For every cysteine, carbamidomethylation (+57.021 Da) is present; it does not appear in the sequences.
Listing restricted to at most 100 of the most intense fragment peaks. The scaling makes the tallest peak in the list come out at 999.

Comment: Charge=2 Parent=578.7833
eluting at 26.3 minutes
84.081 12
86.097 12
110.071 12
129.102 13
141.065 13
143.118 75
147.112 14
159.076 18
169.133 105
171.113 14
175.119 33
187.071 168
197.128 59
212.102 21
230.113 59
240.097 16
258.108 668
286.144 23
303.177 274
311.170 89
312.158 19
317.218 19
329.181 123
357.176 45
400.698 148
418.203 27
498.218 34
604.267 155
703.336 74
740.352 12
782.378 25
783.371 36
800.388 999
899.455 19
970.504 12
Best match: ADAVPVGEDQR (prob. 0.99)
Modifications: none; Theoretical neutral mass: 1155.5520 Da; Mass error: +0.0 ppm; Share of listed intensity explained: 91%; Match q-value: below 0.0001; Organism: Amycolatopsis mediterranei; Stretches of unproven order: A1-D2, G7-E8
Peak annotations:
800.388,y7+
258.108,b3+
303.177,y2+
187.071,b2+
604.267,y5+
400.698,y7++
329.181,a4+
169.133,int. VP-CO
143.118,int. AV-CO
703.336,y6+
197.128,int. VP
230.113,a3+
357.176,b4+
498.218,int. PVGED
175.119,y1+
418.203,y3+
782.378,y7-H2O+
899.455,y8+
159.076,a2+
240.097,b3-H2O+
171.113,int. AV

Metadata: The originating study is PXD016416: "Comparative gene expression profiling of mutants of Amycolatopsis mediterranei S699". The biological source of the sample is Amycolatopsis mediterranei S699. Recorded for this sample: material: cells. Digestion of the proteins employed trypsin. Tandem mass spectra were obtained on Q Exactive.